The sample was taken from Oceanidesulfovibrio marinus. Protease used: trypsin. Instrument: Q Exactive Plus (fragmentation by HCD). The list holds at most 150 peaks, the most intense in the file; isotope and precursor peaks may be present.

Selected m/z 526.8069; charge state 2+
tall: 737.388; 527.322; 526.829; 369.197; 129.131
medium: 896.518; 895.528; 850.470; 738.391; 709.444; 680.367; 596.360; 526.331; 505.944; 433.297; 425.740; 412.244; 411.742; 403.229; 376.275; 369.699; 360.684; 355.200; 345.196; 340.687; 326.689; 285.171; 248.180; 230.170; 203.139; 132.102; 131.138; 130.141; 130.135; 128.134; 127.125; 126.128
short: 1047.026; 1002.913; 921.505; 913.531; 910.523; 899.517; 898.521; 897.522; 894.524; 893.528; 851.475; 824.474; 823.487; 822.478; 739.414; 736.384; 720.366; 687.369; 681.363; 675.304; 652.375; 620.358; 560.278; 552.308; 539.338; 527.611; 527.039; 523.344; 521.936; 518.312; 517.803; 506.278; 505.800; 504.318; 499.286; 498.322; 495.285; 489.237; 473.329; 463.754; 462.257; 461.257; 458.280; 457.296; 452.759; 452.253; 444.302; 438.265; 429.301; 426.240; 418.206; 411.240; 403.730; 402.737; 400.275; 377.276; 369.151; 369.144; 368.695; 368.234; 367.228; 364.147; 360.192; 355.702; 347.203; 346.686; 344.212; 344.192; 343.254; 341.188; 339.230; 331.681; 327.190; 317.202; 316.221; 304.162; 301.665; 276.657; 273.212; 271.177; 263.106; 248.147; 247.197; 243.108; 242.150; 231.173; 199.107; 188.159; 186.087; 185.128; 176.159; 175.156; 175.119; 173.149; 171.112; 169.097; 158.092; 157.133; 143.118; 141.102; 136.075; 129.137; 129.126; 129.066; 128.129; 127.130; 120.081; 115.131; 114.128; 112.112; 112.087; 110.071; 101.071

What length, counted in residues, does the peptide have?
It contains 9 residues.

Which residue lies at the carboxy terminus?
Leucine or isoleucine [L/I].

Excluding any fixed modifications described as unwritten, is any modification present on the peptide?
Affirmative: a TMT 6/10/11-plex tag on the N-terminus.

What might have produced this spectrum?
#1 (tmt)-HAGGQGIAL 0.99

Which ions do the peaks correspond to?
  101.071 immonium Q
  110.071 immonium H
  126.128 reporter
  127.125 reporter
  127.130 reporter
  128.129 reporter
  128.134 reporter
  129.066 internal-AG
  129.126 reporter
  129.131 reporter
  129.137 reporter
  130.135 reporter
  130.141 reporter
  131.138 reporter
  132.102 y1
  143.118 internal-GI-CO
  158.092 internal-GQ-CO
  171.112 internal-GI
  185.128 y2-H2O
  186.087 internal-GQ
  203.139 y2
  230.170 tag ion
  231.173 tag ion+i
  242.150 internal-GIA
  243.108 internal-GGQ
  276.657 b4²⁺
  316.221 y3
  331.681 b5-H2O²⁺
  339.230 a1
  340.687 b5²⁺
  341.188 b5²⁺+i
  360.192 b6-H2O²⁺
  360.684 b6-NH3²⁺
  367.228 b1
  368.234 b1+i
  369.197 b6²⁺
  369.699 b6²⁺+i
  425.740 b7²⁺
  426.240 b7²⁺+i
  438.265 b2
  452.253 b8-H2O²⁺
  452.759 b8-H2O²⁺+i
  461.257 b8²⁺
  495.285 b3
  517.803 precursor-H2O²⁺
  552.308 b4
  652.375 a5
  680.367 b5
  720.366 b6-NH3
  737.388 b6
  738.391 b6+i
  822.478 a7
  823.487 a7+i
  850.470 b7
  851.475 b7+i
  921.505 b8

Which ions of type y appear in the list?
y1, y2 and y3.

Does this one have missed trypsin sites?
No missed cleavages.

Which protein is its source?
Universal stress protein (DQK91_15410, A0A6P1ZFV4), residues 20 to 28.

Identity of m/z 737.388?
The ion observed at m/z 737.388 is b6. It represents the first 6 residues (HAGGQG), charge 1+.